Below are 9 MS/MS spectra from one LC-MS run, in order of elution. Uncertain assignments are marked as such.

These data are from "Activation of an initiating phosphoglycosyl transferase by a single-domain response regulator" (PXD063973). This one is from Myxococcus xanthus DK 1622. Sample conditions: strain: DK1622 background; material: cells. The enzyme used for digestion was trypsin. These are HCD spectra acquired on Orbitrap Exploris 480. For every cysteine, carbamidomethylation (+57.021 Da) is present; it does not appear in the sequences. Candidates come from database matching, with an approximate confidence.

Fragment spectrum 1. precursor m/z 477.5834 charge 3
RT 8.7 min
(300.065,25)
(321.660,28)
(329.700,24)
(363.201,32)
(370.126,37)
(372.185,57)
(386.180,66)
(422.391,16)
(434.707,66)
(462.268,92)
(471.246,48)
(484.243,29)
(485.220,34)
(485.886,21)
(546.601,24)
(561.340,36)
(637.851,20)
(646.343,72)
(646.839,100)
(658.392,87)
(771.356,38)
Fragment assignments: 321.66 (b5++); 329.70 (y6++); 363.20 (y3+); 386.18 (b6++); 434.71 (b7++); 462.27 (y4+); 471.25 (precursor-NH3+++); 484.24 (b8++); 561.34 (y5+); 646.34 (y11++); 646.84 (y11++ 13C); 658.39 (y6+); 771.36 (b6+)
Proposed peptide: HYRGQEPVVSTR at M+2
Match probability: 99%

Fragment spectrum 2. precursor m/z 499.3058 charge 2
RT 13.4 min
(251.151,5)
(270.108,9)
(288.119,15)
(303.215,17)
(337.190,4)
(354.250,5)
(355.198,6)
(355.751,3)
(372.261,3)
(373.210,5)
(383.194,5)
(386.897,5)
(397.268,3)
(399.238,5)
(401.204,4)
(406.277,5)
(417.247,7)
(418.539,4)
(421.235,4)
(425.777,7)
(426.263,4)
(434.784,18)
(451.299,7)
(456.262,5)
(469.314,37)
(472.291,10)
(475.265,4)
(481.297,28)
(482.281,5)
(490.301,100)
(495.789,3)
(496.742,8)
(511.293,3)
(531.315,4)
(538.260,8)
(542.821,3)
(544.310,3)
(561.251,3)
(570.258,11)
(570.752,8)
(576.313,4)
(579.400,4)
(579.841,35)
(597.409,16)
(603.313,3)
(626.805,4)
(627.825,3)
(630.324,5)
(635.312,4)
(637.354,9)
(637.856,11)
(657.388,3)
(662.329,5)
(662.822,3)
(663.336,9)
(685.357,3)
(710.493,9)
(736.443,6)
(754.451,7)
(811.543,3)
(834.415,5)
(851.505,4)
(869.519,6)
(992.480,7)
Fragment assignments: 270.11 (b3-H2O+); 288.12 (b3+); 354.25 (y3-H2O+); 355.75 (y6++); 372.26 (y3+); 373.21 (a4+); 383.19 (b4-H2O+); 397.27 (y7-H2O++); 401.20 (b4+); 406.28 (y7++); 417.25 (b8-H2O++); 425.78 (y8-H2O++); 434.78 (y8++); 469.31 (y4+); 490.30 (precursor-H2O++); 511.29 (b5-H2O+); 597.41 (y5+); 710.49 (y6+); 736.44 (b7-H2O+); 754.45 (b7+); 811.54 (y7+); 851.51 (b8+)
Proposed peptide: EGTLKPKPK
Match probability: 99%

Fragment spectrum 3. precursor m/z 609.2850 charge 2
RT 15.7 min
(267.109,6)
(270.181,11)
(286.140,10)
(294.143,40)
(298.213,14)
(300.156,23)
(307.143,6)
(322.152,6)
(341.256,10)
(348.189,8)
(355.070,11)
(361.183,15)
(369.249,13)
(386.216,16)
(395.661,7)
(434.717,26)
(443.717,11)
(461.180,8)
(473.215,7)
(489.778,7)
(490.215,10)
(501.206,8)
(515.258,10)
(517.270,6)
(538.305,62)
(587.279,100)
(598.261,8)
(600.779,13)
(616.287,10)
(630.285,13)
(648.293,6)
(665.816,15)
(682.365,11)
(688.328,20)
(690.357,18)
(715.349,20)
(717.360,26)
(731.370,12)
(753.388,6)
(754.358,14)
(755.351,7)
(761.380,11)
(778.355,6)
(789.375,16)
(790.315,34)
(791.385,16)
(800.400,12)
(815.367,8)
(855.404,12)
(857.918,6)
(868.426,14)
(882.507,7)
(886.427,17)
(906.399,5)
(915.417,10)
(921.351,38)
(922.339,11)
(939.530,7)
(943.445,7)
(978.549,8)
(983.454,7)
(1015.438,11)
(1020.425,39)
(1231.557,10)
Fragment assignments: 307.14 (y2+); 473.22 (a4+); 501.21 (b4+); 598.26 (b5+); 717.36 (y6+); 983.45 (y8+)
Proposed peptide: AYEHPELACK
Match probability: 50%
Other possibilities: WYHDVVGEGR [10%]; none of these [40%]

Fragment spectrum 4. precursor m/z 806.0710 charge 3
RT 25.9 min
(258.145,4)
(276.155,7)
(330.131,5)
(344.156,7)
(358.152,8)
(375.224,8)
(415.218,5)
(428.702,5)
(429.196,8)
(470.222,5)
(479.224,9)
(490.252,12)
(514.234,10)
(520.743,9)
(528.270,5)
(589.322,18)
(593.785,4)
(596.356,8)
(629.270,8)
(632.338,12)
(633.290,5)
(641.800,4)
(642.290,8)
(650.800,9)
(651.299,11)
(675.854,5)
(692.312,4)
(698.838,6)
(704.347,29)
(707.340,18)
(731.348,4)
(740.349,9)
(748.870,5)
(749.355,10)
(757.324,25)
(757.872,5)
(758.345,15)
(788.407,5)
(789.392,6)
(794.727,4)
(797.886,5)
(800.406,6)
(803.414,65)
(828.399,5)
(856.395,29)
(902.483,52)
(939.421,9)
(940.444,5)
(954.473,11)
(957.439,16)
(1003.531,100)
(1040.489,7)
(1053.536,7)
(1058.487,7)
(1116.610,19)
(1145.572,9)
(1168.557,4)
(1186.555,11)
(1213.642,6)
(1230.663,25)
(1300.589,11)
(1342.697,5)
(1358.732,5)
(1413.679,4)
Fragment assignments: 258.15 (y2-H2O+); 276.16 (y2+); 330.13 (internal DVD); 344.16 (internal TQN); 358.15 (b3+); 375.22 (y3+); 415.22 (internal TVVD); 428.70 (b8++); 429.20 (internal VDVD); 470.22 (b9-H2O++); 479.22 (b9++); 490.25 (y4+); 514.23 (b5+); 520.74 (b10-H2O++); 589.32 (y5+); 593.79 (b11++); 629.27 (b6+); 641.80 (b12-H2O++); 642.29 (b12-NH3++); 650.80 (b12++); 651.30 (b12++ 13C); 698.84 (b13-NH3++); 704.35 (y6+); 707.34 (b13++); 748.87 (b14-H2O++); 749.36 (b14-NH3++); 757.32 (b7+); 757.87 (b14++); 800.41 (precursor-NH3+++); 803.41 (y7+); 828.40 (a8+); 856.40 (b8+); 902.48 (y8+); 939.42 (b9-H2O+); 957.44 (b9+); 1003.53 (y9+); 1040.49 (b10-H2O+); 1058.49 (b10+); 1116.61 (y10+); 1168.56 (b11-H2O+); 1186.56 (b11+); 1213.64 (y11-NH3+); 1230.66 (y11+); 1300.59 (b12+); 1358.73 (y12+); 1413.68 (b13+)
Proposed peptide: GHYGVDQVTTQNLTVVDVDVEK
Match probability: 99%

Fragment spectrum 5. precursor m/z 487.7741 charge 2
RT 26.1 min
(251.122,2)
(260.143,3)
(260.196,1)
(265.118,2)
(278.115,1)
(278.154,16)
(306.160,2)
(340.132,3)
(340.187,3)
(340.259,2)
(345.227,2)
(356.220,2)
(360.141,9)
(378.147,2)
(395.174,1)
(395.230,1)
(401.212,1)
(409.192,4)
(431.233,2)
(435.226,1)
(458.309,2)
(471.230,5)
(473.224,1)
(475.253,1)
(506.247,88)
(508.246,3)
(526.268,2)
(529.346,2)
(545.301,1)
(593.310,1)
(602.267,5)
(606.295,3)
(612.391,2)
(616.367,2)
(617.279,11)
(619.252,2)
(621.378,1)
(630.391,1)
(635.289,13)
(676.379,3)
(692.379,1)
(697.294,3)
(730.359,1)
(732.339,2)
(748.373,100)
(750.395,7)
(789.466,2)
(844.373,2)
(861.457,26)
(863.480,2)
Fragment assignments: 260.14 (y2-H2O+); 278.15 (y2+); 340.19 (internal LEP); 340.26 (b3+); 356.22 (internal ILE); 360.14 (internal PMM); 409.19 (y3+); 431.23 (y7++); 471.23 (internal LEPM); 506.25 (y4+); 617.28 (y5-H2O+); 635.29 (y5+); 730.36 (y6-H2O+); 748.37 (y6+); 861.46 (y7+)
Proposed peptide: IILEPMMK
Match probability: 99%

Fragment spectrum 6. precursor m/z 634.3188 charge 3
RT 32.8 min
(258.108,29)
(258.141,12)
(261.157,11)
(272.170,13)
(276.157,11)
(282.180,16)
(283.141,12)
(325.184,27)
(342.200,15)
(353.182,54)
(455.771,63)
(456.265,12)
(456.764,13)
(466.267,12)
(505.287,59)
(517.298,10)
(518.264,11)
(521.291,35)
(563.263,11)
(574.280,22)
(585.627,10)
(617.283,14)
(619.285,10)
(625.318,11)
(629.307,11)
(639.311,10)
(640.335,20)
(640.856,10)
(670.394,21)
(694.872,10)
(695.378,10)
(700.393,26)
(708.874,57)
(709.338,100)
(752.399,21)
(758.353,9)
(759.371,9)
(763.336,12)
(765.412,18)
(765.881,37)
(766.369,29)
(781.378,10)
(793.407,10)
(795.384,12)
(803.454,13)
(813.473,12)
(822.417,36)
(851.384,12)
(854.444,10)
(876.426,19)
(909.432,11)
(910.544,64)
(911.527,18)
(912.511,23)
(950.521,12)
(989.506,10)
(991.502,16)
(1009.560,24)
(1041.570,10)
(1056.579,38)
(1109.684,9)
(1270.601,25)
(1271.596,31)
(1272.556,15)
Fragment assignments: 258.11 (b2+); 258.14 (y2-H2O+); 276.16 (y2+); 353.18 (b3-H2O+); 466.27 (b4-H2O+); 517.30 (y4+); 709.34 (y11++); 765.88 (y12++); 795.38 (y6+); 822.42 (y13++); 909.43 (y7+); 1270.60 (y10+); 1271.60 (y10+ 13C)
Proposed peptide: EQIIFPEINYDQIEK and a sodium ion in place of a proton (+21.982 Da), position not fixed by the fragments
Match probability: 90%

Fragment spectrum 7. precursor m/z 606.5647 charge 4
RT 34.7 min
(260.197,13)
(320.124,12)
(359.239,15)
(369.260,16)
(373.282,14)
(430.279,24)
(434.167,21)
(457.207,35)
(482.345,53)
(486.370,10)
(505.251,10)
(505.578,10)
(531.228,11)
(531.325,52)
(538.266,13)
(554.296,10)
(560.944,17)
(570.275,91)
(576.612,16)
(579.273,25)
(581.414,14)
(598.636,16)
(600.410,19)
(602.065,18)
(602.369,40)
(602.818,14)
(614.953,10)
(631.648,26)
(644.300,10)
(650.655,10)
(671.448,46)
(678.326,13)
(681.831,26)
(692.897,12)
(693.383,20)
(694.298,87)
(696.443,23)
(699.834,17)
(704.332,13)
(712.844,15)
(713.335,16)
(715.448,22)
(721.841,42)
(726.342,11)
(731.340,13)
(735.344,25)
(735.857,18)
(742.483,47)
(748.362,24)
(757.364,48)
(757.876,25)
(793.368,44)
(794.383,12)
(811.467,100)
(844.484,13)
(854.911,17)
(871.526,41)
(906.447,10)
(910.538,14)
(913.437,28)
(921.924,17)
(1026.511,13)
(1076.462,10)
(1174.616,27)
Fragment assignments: 359.24 (y3+); 369.26 (b3+); 430.28 (y4+); 482.35 (b4+); 531.33 (y5+); 581.41 (b5+); 602.07 (precursor-H2O++++); 602.37 (y6+); 678.33 (y13++); 696.44 (b6+); 712.84 (y14-H2O++); 713.34 (y14-NH3++); 715.45 (y7+); 721.84 (y14++); 748.36 (y15-H2O++); 757.36 (y15++); 811.47 (b7+); 844.48 (y8+); 854.91 (b16++); 910.54 (b8+); 921.92 (y18++)
Proposed peptide: RVLIVDDVASSGDTLELATALAR and a calcium ion in place of two protons (+37.947 Da), position not fixed by the fragments
Match probability: 90%

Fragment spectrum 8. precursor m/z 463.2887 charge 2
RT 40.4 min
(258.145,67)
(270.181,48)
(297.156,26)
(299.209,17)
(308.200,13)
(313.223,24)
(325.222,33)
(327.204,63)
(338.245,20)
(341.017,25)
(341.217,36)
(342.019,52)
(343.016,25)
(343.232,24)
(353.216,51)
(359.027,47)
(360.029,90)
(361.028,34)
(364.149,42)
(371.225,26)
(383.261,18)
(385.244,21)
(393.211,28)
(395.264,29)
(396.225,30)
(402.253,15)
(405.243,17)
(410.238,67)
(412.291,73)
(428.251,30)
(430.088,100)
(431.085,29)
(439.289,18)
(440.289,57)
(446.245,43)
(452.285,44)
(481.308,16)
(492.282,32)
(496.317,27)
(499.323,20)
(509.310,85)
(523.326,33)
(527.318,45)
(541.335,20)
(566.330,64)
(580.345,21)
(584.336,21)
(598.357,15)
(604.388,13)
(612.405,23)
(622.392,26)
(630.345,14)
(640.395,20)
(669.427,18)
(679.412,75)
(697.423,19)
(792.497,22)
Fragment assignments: 258.15 (b3+); 270.18 (internal GIV); 327.20 (internal GIVG); 343.23 (a4+); 353.22 (b4-H2O+); 371.23 (b4+); 385.24 (y4+); 410.24 (b5-H2O+); 428.25 (b5+); 523.33 (b6-H2O+); 541.34 (b6+); 622.39 (b7-H2O+); 669.43 (a8+); 679.41 (b8-H2O+); 697.42 (b8+); 792.50 (b9-H2O+)
Proposed peptide: GLSIGIVGLP
Match probability: 99%

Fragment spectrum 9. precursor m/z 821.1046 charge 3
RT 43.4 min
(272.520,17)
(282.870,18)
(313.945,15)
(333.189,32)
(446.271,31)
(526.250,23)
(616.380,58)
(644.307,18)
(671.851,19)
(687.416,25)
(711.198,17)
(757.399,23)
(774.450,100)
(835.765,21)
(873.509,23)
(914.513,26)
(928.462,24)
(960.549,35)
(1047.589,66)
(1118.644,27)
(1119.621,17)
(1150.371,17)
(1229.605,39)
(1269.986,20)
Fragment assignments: 333.19 (y3+); 446.27 (y4+); 616.38 (y6+); 644.31 (b7+); 687.42 (y7+); 757.40 (b8+); 774.45 (y8+); 873.51 (y9+); 928.46 (b10+); 960.55 (y10+); 1047.59 (y11+); 1229.61 (b13+)
Proposed peptide: VGDAVMAIGNPFGLASSVSAGILSAR at M+1
Match probability: 90%